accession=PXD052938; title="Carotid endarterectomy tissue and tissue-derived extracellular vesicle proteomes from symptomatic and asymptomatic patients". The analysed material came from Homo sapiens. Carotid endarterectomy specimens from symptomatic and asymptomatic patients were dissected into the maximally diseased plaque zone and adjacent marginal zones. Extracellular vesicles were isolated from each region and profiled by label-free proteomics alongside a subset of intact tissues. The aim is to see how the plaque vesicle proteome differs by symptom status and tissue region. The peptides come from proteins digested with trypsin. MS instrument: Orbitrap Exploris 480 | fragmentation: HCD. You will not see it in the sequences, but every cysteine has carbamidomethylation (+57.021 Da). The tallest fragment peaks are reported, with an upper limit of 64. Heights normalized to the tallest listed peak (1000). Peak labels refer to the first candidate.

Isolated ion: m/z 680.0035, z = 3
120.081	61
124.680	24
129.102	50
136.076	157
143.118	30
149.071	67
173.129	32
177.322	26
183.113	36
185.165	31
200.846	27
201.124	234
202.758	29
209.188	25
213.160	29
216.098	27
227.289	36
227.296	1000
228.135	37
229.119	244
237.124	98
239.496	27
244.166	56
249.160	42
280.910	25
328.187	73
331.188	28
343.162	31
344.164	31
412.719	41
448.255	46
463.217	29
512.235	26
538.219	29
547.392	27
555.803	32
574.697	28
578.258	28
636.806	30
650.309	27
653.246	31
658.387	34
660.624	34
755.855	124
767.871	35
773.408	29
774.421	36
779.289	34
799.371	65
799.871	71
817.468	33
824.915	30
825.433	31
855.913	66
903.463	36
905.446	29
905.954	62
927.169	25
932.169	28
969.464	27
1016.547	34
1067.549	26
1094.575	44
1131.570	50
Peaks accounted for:
mz,ion
129.102,y1-18
136.076,imm(Y)
201.124,a2
229.119,b2
328.187,b3
650.309,y10^2
755.855,y12^2
799.371,y13^2
799.871,y13^2 13C
855.913,y14^2
905.446,y15^2
905.954,y15^2 13C
ID: DLVLSPNHQYLYAM[Oxidation]TEK (prob. 0.90)
Elemental formula: C91H140N22O29S | Precursor mass error: +0.5 ppm | Intensity explained: 30% | Cleavages seen: 5 of 16 | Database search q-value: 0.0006 | Taxon: Homo sapiens | Observed mass: 2036.989 Da